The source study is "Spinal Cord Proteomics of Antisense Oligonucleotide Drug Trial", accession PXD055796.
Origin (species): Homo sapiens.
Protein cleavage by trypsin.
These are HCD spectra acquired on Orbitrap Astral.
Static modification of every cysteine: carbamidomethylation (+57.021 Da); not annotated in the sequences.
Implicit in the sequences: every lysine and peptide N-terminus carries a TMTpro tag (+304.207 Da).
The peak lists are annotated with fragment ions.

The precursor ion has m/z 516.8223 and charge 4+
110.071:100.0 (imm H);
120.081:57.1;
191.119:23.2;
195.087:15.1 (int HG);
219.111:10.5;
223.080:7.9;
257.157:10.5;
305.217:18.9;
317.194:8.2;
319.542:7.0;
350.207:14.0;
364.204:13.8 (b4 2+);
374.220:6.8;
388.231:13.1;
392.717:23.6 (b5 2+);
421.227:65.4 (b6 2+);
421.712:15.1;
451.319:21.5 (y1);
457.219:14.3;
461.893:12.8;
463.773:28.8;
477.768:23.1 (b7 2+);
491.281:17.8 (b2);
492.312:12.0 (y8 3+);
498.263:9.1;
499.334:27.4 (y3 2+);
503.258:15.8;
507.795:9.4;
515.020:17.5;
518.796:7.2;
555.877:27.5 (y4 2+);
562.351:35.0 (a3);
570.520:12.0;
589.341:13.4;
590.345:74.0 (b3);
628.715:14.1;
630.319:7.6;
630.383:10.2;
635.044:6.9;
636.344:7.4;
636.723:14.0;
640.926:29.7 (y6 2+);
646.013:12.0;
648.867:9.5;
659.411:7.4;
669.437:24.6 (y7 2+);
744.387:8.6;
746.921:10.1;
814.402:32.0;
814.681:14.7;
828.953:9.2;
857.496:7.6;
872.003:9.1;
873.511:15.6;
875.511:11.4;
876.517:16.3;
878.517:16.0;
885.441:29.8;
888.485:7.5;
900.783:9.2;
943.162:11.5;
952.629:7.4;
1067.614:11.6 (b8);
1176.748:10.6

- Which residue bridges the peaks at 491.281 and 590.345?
  gap=99.064; residue=valine (V); residue mass=99.068

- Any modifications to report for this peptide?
  None to report.

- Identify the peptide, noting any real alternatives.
  EGVHGGLINKK (confidence 0.99)

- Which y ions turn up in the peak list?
  y1, y3, y4, y6, y7 and y8.

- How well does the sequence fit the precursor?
  The expected m/z is 516.8241, making the error -3.5 ppm.

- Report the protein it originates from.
  Profilin-1 (PFN1, P07737), residues 117 to 127.